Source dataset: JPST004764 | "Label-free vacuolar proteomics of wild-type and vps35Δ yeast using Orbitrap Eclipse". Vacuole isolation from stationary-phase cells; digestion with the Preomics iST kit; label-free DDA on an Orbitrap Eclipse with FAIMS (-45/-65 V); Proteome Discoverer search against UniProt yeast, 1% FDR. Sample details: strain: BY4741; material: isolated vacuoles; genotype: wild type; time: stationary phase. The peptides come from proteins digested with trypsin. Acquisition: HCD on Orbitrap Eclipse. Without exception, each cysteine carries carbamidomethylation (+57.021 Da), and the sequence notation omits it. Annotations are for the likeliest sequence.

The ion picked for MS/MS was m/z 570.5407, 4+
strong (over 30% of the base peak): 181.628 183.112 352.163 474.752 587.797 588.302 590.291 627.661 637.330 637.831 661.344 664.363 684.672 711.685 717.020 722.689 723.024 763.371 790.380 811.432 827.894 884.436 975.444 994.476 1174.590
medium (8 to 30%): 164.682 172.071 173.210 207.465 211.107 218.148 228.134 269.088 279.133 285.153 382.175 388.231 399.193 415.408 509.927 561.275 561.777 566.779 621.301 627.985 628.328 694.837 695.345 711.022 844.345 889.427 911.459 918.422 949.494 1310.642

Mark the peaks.
- y2, 218.148
- y6, 664.363
- y7, 811.432
- y8^2+, 474.752
- y10, 1174.590
- y10^2+, 587.797
- y11^2+, 637.330
- y12^2+, 694.837
- y13^2+, 763.371
- y14^2+, 827.894
- y15^2+, 884.436
- y16^3+, 627.661
- y18^3+, 684.672
- y19^3+, 722.689
- b2, 228.134
- b3, 285.153
- b4, 399.193
- b19^3+, 711.685
- y11-H2O^2+, 628.328
- b2-NH3, 211.107
- b4-NH3, 382.175
- internal NG, 172.071
- internal HDV, 352.163
- y10^2+ M+1, 588.302
- y11^2+ M+1, 637.831
- y19^3+ M+1, 723.024

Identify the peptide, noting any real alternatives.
{"LNGNIIEHDVPEHFFGELAK": 0.99}

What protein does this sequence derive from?
Elongation factor 3A (YEF3, P16521), residues 37 to 56.

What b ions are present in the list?
b2, b3, b4 and b19.